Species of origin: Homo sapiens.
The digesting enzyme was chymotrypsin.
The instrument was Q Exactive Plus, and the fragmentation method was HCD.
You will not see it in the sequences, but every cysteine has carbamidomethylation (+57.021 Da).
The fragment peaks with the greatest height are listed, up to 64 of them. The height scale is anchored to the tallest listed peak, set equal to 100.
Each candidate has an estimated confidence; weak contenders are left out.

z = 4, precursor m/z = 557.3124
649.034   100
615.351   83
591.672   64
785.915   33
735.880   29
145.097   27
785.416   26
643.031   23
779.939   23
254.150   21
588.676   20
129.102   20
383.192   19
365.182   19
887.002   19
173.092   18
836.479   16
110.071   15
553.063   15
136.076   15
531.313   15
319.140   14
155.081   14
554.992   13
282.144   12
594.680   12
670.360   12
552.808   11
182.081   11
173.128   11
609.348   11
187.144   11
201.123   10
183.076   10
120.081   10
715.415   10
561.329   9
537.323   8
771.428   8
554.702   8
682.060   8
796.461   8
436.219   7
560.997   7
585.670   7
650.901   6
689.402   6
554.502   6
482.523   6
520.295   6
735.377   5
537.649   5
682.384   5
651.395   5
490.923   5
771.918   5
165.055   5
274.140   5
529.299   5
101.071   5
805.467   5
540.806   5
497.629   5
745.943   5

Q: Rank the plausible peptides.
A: (-17.03)-QAVTATLEEKRKEKAKIHY - 0.99

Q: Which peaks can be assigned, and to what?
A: y16+++ = 649.034 | y15+++ = 615.351 | y14+++ = 591.672 | internal TA-CO = 145.097 | y12++ = 779.939 | a3 = 254.150 | b4 = 383.192 | b4-H2O = 365.182 | y14++ = 887.002 | internal TA = 173.092 | y13++ = 836.479 | imm. H = 110.071 | prec-H2O++++ iso1 = 553.063 | imm. Y = 136.076 | y2 = 319.140 | a2 = 155.081 | b3 = 282.144 | prec-H2O++++ = 552.808 | y1 = 182.081 | internal VT-CO = 173.128 | internal VT = 201.123 | b2 = 183.076 | y11++ = 715.415 | y12-NH3++ = 771.428 | y17+++ = 682.060 | b5-H2O = 436.219 | y10++ = 650.901 | y12+++ = 520.295 | b18+++ = 682.384 | internal TAT = 274.140 | imm. Q = 101.071

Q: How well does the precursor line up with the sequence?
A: The calculated m/z equals 557.3115; accordingly, the error equals +1.6 ppm.

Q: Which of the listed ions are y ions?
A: y1, y2, y10, y11, y12, y13, y14, y15, y16 and y17.